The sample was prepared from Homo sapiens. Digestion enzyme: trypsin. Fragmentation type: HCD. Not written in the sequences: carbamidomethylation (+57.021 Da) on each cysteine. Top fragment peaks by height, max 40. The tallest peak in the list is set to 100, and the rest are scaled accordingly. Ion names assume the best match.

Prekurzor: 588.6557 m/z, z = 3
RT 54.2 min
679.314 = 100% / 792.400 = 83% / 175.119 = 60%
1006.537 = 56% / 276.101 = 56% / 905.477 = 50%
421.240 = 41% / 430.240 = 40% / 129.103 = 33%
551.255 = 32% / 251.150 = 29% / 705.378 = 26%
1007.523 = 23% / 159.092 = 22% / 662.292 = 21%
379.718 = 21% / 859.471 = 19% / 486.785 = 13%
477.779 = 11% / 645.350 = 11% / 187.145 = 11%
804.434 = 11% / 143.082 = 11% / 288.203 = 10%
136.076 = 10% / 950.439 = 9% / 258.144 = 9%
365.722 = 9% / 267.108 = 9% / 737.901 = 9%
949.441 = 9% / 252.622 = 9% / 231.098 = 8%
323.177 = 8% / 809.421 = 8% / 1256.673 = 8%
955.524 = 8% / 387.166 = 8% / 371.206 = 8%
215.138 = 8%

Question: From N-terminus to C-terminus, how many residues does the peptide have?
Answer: The peptide is 14 residues long.

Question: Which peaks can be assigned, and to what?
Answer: 175.119: y1+, 551.255: y4+, 679.314: y5+, 792.400: y6+, 905.477: y7+, 1006.537: y8+, 1256.673: y10+, 258.144: b2+, 645.350: b5+, 323.177: b5++, 379.718: b6++, 859.471: b7+, 430.240: b7++, 486.785: b8++, 737.901: b12++, 662.292: y5-NH3+, 809.421: y13-H2O++, 371.206: b6-NH3++, 421.240: b7-H2O++, 955.524: b8-NH3+, 477.779: b8-H2O++, 187.145: int LT-CO, 215.138: int LT, 251.150: int HL, 267.108: int EH

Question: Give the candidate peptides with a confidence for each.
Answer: KEHLHLTIIQNFDR (confidence 99%)

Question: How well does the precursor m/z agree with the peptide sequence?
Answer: m/z (calc) = 588.6566; error = -1.5 ppm.

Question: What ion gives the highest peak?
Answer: Assignment for m/z 679.314: y5+, i.e. the last 5 residues (QNFDR), charge 1+.